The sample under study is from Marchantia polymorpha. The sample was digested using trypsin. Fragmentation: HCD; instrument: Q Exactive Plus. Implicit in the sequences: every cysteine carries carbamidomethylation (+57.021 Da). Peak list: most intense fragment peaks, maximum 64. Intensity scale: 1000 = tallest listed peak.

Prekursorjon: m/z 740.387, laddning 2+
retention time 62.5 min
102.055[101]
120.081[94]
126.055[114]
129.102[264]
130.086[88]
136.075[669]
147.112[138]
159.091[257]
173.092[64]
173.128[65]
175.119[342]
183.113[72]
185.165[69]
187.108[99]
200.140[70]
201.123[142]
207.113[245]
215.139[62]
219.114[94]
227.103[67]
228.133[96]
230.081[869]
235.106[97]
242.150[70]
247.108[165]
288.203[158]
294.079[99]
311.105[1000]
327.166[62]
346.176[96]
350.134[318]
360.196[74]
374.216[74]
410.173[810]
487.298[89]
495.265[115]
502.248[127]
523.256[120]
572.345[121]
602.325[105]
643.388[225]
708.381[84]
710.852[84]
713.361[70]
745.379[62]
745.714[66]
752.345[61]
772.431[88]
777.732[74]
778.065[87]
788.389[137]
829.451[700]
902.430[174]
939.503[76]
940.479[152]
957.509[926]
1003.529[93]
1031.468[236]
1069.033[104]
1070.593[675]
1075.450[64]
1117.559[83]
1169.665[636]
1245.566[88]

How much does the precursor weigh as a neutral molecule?
Multiplying (m/z − 1.00728) by 2 gives a neutral mass of 1478.759 Da.

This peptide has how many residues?
Length: 13 residues.

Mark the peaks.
[(102.055, "E immonium"), (136.075, "Y immonium"), (175.119, "y1+"), (200.140, "internal QV-CO"), (228.133, "internal QV"), (242.150, "internal IQ"), (247.108, "b2-CH4SO+"), (288.203, "y2+"), (311.105, "b2+"), (346.176, "b3-CH4SO+"), (360.196, "internal M(+15.99)VI"), (410.173, "b3+"), (495.265, "a4+"), (523.256, "b4+"), (572.345, "y5+"), (643.388, "y6+"), (708.381, "prec-CH4SO++"), (772.431, "y7+"), (829.451, "y8+"), (939.503, "y9-H2O+"), (940.479, "y9-NH3+"), (957.509, "y9+"), (1070.593, "y10+"), (1169.665, "y11+")]

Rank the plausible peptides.
1. YM(+15.99)VIQGEAGQVIR, 99%

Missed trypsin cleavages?
Count: 0.